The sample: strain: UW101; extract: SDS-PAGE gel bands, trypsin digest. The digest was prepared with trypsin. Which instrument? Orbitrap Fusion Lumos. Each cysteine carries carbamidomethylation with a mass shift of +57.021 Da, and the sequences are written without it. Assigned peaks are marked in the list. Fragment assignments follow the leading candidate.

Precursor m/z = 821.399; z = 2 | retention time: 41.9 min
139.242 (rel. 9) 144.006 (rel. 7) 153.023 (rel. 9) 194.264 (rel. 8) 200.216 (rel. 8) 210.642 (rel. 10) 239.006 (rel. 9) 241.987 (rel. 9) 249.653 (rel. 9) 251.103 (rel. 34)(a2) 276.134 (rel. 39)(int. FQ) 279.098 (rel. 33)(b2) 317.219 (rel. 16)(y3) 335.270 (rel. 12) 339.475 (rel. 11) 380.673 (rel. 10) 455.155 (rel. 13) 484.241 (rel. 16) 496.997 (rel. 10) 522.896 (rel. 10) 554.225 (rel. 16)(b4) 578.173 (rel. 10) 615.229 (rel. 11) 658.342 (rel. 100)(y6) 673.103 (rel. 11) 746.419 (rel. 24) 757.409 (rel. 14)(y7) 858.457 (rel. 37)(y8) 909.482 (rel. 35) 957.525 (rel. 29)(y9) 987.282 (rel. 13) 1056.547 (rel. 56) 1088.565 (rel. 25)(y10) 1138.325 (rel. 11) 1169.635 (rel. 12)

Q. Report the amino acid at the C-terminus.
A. It is lysine (K).

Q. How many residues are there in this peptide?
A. Residue count: 14.

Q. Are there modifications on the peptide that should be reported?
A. Nope.

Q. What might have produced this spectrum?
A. DYFQMVTVPEDGIK (0.99)

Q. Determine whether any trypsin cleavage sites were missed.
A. No missed sites.

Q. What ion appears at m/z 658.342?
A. Peak m/z 658.342 -> y6: the last 6 residues (PEDGIK), charge 1+.